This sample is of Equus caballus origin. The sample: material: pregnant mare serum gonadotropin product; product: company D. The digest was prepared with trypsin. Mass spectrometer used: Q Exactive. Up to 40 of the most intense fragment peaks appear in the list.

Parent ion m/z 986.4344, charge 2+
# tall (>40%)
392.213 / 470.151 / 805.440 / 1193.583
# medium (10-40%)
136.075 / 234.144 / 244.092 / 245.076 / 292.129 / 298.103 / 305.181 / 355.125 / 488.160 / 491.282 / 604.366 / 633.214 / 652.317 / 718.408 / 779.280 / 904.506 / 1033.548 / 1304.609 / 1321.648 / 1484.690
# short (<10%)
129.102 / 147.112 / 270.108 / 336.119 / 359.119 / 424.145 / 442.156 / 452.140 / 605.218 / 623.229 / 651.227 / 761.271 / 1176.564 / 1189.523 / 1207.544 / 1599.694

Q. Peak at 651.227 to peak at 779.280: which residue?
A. The interval measures 128.053 and matches glutamine (Q), residue mass 128.059.

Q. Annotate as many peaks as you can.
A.
| m/z | ion |
|---|---|
| 147.112 | y1 |
| 234.144 | y2 |
| 305.181 | y3 |
| 392.213 | y4 |
| 491.282 | y5 |
| 604.366 | y6 |
| 718.408 | y7 |
| 805.440 | y8 |
| 904.506 | y9 |
| 1033.548 | y10 |
| 1193.583 | y11 |
| 1321.648 | y12 |
| 1484.690 | y13 |
| 245.076 | b2 |
| 488.160 | b5 |
| 651.227 | b6 |
| 779.280 | b7 |
| 129.102 | y1-H2O |
| 1176.564 | y11-NH3 |
| 1304.609 | y12-NH3 |
| 652.317 | y12-H2O++ |
| 298.103 | b3-H2O |
| 355.125 | b4-H2O |
| 470.151 | b5-H2O |
| 633.214 | b6-H2O |
| 761.271 | b7-H2O |
| 623.229 | a6 |
| 244.092 | int(DAG) |
| 292.129 | int(YQ) |
| 336.119 | int(GDY) |
| 359.119 | int(DAGD) |
| 136.075 | imm. Y |

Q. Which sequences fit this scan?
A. EDAGDYQC(cam)EVSNLVSASK [0.99]

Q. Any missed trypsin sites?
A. There are none.

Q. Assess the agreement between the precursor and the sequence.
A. The theoretical value, m/z 986.4337, yields a relative error of +0.8 ppm.

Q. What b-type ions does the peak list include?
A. b2, b5, b6 and b7.